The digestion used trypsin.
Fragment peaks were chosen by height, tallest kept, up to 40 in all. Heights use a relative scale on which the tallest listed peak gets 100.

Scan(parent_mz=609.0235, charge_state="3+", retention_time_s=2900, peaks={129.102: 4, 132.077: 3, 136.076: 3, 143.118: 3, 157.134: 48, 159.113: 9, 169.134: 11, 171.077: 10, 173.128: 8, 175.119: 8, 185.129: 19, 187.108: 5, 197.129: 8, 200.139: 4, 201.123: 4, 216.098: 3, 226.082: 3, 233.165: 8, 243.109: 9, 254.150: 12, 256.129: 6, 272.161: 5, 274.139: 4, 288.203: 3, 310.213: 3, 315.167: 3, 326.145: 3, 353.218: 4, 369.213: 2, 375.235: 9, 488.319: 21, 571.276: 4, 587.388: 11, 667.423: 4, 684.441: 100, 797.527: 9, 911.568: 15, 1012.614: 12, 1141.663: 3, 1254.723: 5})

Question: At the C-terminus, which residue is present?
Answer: The residue is arginine (R).

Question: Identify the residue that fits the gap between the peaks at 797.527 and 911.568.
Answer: Observed difference: 114.041. Matching residue: asparagine (N). Residue mass: 114.043.

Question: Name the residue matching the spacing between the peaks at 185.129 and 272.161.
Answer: It works out to 87.032, which fits serine (S) (residue mass 87.032).

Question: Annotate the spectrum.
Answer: 175.119 [y1+ +R]; 288.203 [y2+ +L]; 375.235 [y3+ +S]; 488.319 [y4+ +L]; 587.388 [y5+ +V]; 684.441 [y6+ +P]; 797.527 [y7+ +L]; 911.568 [y8+ +N]; 1012.614 [y9+ +T]; 1254.723 [y11+ +NQ]; 185.129 [b2+ +AI]; 272.161 [b3+ +S]; 254.150 [b3-H2O+]; 353.218 [b4-H2O+]; 157.134 [a2+]; 159.113 [SV-CO internal]; 169.134 [PV-CO internal]; 173.128 [IS-CO internal]; 187.108 [SV internal]; 197.129 [PV internal]; 201.123 [IS internal]; 216.098 [TN internal]; 243.109 [NQ internal]; 256.129 [SVS-H2O internal]; 274.139 [SVS internal]; 310.213 [LPV internal]; 315.167 [SIN internal]

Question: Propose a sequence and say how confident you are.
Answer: AISVSINQTNLPVLSLR - 99%

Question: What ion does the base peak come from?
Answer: Identity of m/z 684.441: y6+ - the last 6 residues (PVLSLR), charge 1+.